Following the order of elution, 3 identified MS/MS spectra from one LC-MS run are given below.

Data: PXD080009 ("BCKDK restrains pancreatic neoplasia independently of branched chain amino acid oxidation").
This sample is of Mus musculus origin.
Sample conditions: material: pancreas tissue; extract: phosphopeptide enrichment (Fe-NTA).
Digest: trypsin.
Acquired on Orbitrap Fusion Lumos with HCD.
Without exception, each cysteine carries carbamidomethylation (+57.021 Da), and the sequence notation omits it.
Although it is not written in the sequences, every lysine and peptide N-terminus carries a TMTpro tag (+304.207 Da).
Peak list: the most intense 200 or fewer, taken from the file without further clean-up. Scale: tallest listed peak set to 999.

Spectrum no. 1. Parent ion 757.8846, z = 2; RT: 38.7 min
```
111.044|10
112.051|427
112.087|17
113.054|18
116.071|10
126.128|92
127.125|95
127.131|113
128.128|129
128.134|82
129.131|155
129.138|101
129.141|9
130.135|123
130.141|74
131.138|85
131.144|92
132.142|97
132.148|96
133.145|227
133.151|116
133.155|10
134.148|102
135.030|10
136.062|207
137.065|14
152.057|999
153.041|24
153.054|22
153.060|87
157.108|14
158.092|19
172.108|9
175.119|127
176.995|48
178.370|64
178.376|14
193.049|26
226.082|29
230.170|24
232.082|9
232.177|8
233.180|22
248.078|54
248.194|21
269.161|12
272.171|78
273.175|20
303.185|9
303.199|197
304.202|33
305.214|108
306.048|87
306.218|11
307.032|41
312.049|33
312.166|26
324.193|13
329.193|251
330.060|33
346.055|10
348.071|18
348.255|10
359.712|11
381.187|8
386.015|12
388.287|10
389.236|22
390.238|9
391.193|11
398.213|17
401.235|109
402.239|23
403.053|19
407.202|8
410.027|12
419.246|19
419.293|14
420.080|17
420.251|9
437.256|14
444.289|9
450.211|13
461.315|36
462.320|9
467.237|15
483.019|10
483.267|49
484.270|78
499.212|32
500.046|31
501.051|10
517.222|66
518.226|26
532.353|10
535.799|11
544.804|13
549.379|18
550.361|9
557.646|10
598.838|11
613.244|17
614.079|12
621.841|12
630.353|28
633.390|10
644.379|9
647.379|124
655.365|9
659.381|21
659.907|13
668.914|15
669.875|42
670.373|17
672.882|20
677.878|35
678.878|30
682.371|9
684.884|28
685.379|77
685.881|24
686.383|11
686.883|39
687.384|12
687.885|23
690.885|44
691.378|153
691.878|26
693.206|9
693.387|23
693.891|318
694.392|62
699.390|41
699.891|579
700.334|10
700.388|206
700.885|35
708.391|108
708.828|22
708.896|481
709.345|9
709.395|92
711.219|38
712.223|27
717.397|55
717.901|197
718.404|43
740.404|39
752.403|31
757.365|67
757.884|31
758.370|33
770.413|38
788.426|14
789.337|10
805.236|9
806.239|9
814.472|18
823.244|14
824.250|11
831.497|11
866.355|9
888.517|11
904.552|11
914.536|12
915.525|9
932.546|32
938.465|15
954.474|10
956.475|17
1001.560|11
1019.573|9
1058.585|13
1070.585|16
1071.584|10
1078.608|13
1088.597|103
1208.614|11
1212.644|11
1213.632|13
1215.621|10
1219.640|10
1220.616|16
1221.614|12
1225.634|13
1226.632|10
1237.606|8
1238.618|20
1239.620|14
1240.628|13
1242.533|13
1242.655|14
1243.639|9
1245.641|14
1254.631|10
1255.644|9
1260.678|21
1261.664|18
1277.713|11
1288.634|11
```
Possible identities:
* RADALTSS(ph)PGR: 90%
* RADALTS(ph)SPGR: 10%
The fragments leave the site open.
Matched peaks (best match): 112.087 = imm R-NH3, 126.128 = tag reporter, 127.125 = tag reporter, 127.131 = tag reporter, 128.128 = tag reporter, 128.134 = tag reporter, 129.131 = tag reporter, 129.138 = tag reporter, 129.141 = tag reporter, 130.135 = tag reporter, 130.141 = tag reporter, 131.138 = tag reporter, 131.144 = tag reporter, 132.142 = tag reporter, 132.148 = tag reporter, 133.145 = tag reporter, 133.151 = tag reporter, 133.155 = tag reporter, 134.148 = tag reporter, 157.108 = y1-H2O, 158.092 = y1-NH3, 175.119 = y1, 305.214 = cleaved tag, 306.218 = cleaved tag M+1, 312.166 = y3-NH3, 329.193 = y3, 398.213 = y4-H3PO4, 461.315 = b1, 462.320 = b1 M+1, 532.353 = b2, 544.804 = b8-H3PO4^2+, 621.841 = b10-H3PO4^2+, 630.353 = b3-NH3, 647.379 = b3, 708.896 = precursor-H3PO4^2+, 709.395 = precursor-H3PO4^2+ M+1, 757.884 = precursor^2+, 770.413 = y8-H3PO4, 814.472 = b5-NH3, 831.497 = b5, 904.552 = a6, 914.536 = b6-H2O, 915.525 = b6-NH3, 932.546 = b6, 956.475 = y10-H3PO4, 1001.560 = b7-H2O, 1019.573 = b7, 1088.597 = b8-H3PO4

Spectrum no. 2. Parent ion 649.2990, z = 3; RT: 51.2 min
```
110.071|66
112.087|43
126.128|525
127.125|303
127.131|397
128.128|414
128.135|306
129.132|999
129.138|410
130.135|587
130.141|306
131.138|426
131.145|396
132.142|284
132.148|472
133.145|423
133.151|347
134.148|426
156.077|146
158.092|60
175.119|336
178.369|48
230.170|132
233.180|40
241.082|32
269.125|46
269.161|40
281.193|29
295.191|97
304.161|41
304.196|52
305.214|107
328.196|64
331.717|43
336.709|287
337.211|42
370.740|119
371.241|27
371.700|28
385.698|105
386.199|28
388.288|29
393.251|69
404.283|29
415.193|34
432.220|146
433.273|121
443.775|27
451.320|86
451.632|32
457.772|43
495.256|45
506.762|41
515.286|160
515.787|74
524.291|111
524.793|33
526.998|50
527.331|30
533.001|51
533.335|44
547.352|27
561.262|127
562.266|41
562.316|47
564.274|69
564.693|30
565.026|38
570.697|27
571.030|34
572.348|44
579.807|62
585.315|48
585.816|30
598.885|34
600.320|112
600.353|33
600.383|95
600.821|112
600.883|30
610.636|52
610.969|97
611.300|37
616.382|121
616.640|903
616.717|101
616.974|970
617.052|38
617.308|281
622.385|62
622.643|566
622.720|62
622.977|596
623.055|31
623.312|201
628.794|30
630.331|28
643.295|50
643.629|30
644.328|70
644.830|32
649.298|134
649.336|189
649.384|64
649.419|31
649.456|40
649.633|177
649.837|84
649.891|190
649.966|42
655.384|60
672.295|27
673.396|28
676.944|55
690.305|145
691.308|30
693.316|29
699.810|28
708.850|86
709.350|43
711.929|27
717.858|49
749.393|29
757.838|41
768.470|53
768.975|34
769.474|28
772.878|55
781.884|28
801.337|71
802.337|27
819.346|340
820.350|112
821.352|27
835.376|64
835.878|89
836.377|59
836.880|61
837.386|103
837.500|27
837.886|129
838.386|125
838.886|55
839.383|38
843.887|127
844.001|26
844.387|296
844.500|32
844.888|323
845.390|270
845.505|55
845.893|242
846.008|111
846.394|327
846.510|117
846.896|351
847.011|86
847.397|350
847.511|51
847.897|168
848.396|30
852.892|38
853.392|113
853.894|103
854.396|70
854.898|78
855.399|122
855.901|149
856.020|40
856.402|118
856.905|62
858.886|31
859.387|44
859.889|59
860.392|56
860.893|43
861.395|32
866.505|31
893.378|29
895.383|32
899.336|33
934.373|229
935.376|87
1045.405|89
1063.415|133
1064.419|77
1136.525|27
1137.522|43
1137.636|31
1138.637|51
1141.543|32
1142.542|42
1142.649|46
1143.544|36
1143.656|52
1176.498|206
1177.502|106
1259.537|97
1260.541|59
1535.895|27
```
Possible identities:
* QRT(ph)LEDEEEQER: 99%
Matched peaks: 112.087 = imm R-NH3, 126.128 = tag reporter, 127.125 = tag reporter, 127.131 = tag reporter, 128.128 = tag reporter, 128.135 = tag reporter, 129.132 = tag reporter, 129.138 = tag reporter, 130.135 = tag reporter, 130.141 = tag reporter, 131.138 = tag reporter, 131.145 = tag reporter, 132.142 = tag reporter, 132.148 = tag reporter, 133.145 = tag reporter, 133.151 = tag reporter, 134.148 = tag reporter, 158.092 = y1-NH3, 175.119 = y1, 295.191 = b2^2+, 304.161 = y2, 305.214 = cleaved tag, 336.709 = b3-H3PO4^2+, 337.211 = b3-H3PO4^2+ M+1, 385.698 = b3^2+, 386.199 = b3^2+ M+1, 393.251 = b4-H3PO4^2+, 415.193 = y3-NH3, 432.220 = y3, 433.273 = b1, 457.772 = b5-H3PO4^2+, 506.762 = b5^2+, 515.286 = b6-H3PO4^2+, 515.787 = b6-H3PO4^2+ M+1, 561.262 = y4, 562.266 = y4 M+1, 564.274 = b6^2+, 572.348 = b2-NH3, 579.807 = b7-H3PO4^2+, 616.640 = precursor-H3PO4^3+, 616.974 = precursor-H3PO4^3+ M+1, 617.308 = precursor-H3PO4^3+ M+2, 628.794 = b7^2+, 643.295 = precursor-H2O^3+, 643.629 = precursor-H2O^3+ M+1, 644.328 = b8-H3PO4^2+, 644.830 = b8-H3PO4^2+ M+1, 649.298 = precursor^3+, 672.295 = y5-H2O, 690.305 = y5, 691.308 = y5 M+1, 693.316 = b8^2+, 708.850 = b9-H3PO4^2+, 709.350 = b9-H3PO4^2+ M+1, 757.838 = b9^2+, 772.878 = b10-H3PO4^2+, 801.337 = y6-H2O, 802.337 = y6-H2O M+1, 819.346 = y6, 820.350 = y6 M+1, 821.352 = y6 M+2, 934.373 = y7, 935.376 = y7 M+1, 1045.405 = y8-H2O, 1063.415 = y8, 1064.419 = y8 M+1, 1176.498 = y9, 1177.502 = y9 M+1, 1259.537 = y10-H3PO4, 1260.541 = y10-H3PO4 M+1

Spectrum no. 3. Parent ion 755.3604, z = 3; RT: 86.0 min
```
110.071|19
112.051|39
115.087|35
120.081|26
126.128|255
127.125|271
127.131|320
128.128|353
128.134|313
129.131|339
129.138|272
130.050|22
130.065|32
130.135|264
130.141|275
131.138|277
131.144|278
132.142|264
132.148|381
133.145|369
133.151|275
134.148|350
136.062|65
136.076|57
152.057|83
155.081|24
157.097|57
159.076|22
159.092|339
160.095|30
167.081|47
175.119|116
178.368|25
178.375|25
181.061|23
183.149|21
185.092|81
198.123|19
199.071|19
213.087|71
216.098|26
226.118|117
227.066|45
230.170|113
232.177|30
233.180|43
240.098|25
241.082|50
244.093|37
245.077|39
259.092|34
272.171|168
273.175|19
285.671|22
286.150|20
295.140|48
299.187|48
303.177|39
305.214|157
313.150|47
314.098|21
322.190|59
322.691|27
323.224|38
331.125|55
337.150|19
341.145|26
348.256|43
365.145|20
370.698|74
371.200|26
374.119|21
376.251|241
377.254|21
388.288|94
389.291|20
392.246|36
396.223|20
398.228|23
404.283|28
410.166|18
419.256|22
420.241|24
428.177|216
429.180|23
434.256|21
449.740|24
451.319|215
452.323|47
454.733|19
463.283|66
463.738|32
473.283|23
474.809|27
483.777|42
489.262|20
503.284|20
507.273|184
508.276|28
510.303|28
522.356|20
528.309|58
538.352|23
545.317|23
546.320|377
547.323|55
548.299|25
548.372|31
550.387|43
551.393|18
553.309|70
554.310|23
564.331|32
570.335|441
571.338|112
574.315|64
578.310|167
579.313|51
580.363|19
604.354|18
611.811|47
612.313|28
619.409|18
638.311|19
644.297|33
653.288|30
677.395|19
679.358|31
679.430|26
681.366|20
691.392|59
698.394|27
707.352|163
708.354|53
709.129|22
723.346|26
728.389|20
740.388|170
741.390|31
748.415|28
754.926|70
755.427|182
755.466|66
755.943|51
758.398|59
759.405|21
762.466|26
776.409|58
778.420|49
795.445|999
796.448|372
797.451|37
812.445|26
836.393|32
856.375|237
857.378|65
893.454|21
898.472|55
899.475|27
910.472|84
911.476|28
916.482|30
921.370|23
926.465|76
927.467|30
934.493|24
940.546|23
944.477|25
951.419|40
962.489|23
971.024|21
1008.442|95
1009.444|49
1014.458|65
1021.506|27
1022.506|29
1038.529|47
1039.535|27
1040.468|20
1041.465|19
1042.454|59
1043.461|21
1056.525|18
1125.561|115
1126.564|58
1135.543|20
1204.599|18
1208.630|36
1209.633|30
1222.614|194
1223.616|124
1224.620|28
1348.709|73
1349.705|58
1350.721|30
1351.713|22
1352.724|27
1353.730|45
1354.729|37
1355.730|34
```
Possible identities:
* AST(ph)PDWPSQDPQPGLQR: 95%
Matched peaks: 126.128 = tag reporter, 127.125 = tag reporter, 127.131 = tag reporter, 128.128 = tag reporter, 128.134 = tag reporter, 129.131 = tag reporter, 129.138 = tag reporter, 130.135 = tag reporter, 130.141 = tag reporter, 131.138 = tag reporter, 131.144 = tag reporter, 132.142 = tag reporter, 132.148 = tag reporter, 133.145 = tag reporter, 133.151 = tag reporter, 134.148 = tag reporter, 155.081 = int PG, 157.097 = int PS-CO, 159.092 = imm W, 160.095 = imm W M+1, 167.081 = int PS-H2O, 175.119 = y1, 185.092 = int PS, 198.123 = int PQ-CO, 213.087 = int PD, 216.098 = int SQ, 226.118 = int PQ, 244.093 = int QD, 285.671 = y5^2+, 286.150 = y2-NH3, 295.140 = int PSQ-H2O, 303.177 = y2, 305.214 = cleaved tag, 313.150 = int PSQ, 331.125 = int SQD, 341.145 = int QDP, 348.256 = a1, 376.251 = b1, 377.254 = b1 M+1, 396.223 = int QPGL, 398.228 = y7^2+, 428.177 = int PSQD, 429.180 = int PSQD M+1, 463.283 = b2, 473.283 = y4, 546.320 = b3-H3PO4, 547.323 = b3-H3PO4 M+1, 553.309 = y5-NH3, 554.310 = y5-NH3 M+1, 570.335 = y5, 571.338 = y5 M+1, 611.811 = y11^2+, 612.313 = y11^2+ M+1, 644.297 = b3, 653.288 = int PSQDPQ, 681.366 = y6-NH3, 698.394 = y6, 758.398 = b5-H3PO4, 759.405 = b5-H3PO4 M+1, 778.420 = y7-NH3, 795.445 = y7, 796.448 = y7 M+1, 797.451 = y7 M+2, 856.375 = b5, 857.378 = b5 M+1, 893.454 = y8-NH3, 910.472 = y8, 911.476 = y8 M+1, 944.477 = b6-H3PO4, 1014.458 = a6, 1021.506 = y9-NH3, 1022.506 = y9-NH3 M+1, 1038.529 = y9, 1039.535 = y9 M+1, 1042.454 = b6, 1043.461 = b6 M+1, 1125.561 = y10, 1126.564 = y10 M+1, 1204.599 = y11-H2O, 1222.614 = y11, 1223.616 = y11 M+1, 1224.620 = y11 M+2